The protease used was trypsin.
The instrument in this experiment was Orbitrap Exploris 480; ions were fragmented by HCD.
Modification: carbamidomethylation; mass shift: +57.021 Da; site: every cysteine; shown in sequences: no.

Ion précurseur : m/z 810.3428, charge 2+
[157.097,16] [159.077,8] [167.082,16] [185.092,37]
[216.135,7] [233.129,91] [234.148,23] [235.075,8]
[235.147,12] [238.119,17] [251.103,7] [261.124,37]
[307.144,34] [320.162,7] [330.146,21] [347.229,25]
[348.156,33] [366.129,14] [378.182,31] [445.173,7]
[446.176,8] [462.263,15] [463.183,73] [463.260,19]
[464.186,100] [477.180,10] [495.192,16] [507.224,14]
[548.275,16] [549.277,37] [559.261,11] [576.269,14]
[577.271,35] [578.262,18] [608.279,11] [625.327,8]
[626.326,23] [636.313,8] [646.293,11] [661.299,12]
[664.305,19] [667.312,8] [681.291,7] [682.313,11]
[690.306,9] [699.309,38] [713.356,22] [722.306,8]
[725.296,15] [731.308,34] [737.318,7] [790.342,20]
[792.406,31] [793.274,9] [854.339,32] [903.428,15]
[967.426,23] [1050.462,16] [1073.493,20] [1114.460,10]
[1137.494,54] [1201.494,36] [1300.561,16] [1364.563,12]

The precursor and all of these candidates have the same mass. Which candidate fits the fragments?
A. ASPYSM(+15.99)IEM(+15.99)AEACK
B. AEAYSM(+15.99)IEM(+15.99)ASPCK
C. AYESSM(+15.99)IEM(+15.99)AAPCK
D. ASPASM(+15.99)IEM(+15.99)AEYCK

A, which is ASPYSM(+15.99)IEM(+15.99)AEACK. b and y ions with a match: 12 for A, 1 for B, 1 for C and 4 for D.

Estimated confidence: high
What each peak is:
y2	307.144
y3	378.182
y4	507.224
y5	578.262
y6	725.296
y7	854.339
y8	967.426
y9	1114.460
y10	1201.494
y11	1364.563
y12²⁺	731.308
b2	159.077
y6-CH4SO	661.299
y7-CH4SO	790.342
y8-CH4SO	903.428
y9-CH4SO	1050.462
y10-CH4SO	1137.494
y11-CH4SO	1300.561
y12-CH4SO²⁺	699.309
y12-H2O²⁺	722.306
b3-H2O	238.119
int(SPY-H2O)	330.146
int(SPY)	348.156
int(PYSM(+15.99))	495.192
int(PYSM(+15.99)I)	608.279
int(PYSM(+15.99)IE)	737.318